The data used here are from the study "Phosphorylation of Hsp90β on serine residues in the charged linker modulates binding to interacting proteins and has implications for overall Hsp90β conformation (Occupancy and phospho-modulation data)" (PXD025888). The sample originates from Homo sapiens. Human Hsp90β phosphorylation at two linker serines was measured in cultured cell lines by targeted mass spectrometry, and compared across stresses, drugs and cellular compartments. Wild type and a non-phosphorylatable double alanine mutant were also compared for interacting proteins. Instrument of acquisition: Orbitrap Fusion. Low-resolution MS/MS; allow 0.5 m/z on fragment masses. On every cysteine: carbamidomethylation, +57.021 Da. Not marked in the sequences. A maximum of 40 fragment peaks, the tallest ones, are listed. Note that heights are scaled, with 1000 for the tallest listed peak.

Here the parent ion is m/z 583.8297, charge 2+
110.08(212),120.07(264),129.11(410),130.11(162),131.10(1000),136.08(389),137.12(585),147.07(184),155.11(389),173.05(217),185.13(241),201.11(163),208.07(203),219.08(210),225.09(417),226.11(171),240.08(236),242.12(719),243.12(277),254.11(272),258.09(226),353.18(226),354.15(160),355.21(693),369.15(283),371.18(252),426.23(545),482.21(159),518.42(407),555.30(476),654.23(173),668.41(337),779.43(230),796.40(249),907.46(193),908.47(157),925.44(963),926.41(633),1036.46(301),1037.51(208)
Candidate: LQEQLEATVK[+8.0142]
Assignment confidence: 99%
Calculated mass: 1165.6434 Da
Precursor error: +1.2 ppm
Share of listed intensity explained: 58%
Cleavages seen: 8 of 9
Protein match: Spindle assembly abnormal protein 6 homolog (SASS6, Q6UVJ0)
Species: Homo sapiens
Measured neutral mass: 1165.645 Da
Order not shown by the fragments: L1-Q2
Peaks accounted for:
* 155.11 = y1+ +K[+8.0142]
* 254.11 = y2+ +V
* 355.21 = y3+ +T
* 426.23 = y4+ +A
* 555.30 = y5+ +E
* 668.41 = y6+ +L
* 796.40 = y7+ +Q
* 925.44 = y8+ +E
* 242.12 = b2+ +LQ
* 371.18 = b3+ +E
* 137.12 = y1-H2O+
* 779.43 = y7-NH3+
* 907.46 = y8-H2O+
* 1036.46 = y9-NH3+
* 225.09 = b2-NH3+
* 353.18 = b3-H2O+
* 482.21 = b4-NH3+
* 926.41 = y8+ M+1
* 1037.51 = y9-NH3+ M+1